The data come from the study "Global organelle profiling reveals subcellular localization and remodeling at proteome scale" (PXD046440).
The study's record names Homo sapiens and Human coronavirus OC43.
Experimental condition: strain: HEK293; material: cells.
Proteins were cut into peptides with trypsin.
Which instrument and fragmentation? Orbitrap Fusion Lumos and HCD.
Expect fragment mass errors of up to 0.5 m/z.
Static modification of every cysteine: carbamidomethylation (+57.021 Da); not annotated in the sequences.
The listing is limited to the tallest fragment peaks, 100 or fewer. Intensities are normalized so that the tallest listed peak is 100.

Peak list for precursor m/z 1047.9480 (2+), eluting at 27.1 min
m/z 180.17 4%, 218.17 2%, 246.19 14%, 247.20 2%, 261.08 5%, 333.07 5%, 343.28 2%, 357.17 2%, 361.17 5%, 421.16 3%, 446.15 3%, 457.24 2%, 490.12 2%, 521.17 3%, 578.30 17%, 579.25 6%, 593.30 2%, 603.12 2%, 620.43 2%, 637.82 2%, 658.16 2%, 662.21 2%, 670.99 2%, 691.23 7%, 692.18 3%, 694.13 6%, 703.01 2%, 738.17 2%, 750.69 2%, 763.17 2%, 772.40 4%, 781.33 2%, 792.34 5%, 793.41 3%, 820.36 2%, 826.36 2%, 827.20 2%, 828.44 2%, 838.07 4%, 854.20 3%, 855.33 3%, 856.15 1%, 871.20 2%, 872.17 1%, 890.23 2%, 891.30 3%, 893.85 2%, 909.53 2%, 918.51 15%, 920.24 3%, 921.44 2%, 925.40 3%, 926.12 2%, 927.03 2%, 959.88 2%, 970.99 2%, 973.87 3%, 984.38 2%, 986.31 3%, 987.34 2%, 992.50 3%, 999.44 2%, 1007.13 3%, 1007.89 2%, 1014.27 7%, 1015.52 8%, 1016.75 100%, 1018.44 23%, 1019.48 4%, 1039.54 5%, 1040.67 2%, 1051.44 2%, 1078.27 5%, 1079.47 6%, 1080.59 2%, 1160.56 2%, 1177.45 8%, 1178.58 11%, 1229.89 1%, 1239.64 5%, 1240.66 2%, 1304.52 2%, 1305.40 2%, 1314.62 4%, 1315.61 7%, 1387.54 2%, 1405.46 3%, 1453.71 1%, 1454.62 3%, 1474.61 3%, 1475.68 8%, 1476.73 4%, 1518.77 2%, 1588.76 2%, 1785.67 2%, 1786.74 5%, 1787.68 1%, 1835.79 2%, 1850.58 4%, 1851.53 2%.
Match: LM(+15.99)CSLCHCPGATIGCDVK
Reliability: 99%
Could also be: nothing close
Mods: oxidation on M2
Formula: C83H139N25O28S5
Calculated mass: 2093.8825 Da
Precursor mass error: -0.5 ppm
Bonds covered: 12 of 17
Source protein: PHD finger protein 6 (PHF6, Q8IWS0)
Observed mass: 2093.881 Da
Order not shown by the fragments: L1-M2, S4-L5, P9-A11, V17-K18
Assigned peaks:
y2: 246.19
b2: 261.08
y3: 361.17
b3: 421.16
b4-H2O: 490.12
y4: 521.17
y5: 578.30
y5 isotope: 579.25
y6: 691.23
y6 isotope: 692.18
y7: 792.34
y7 isotope: 793.41
y15 2+: 838.07
a7: 890.23
b7: 918.51
b8: 1078.27
y11: 1177.45
y12: 1314.62
y13: 1474.61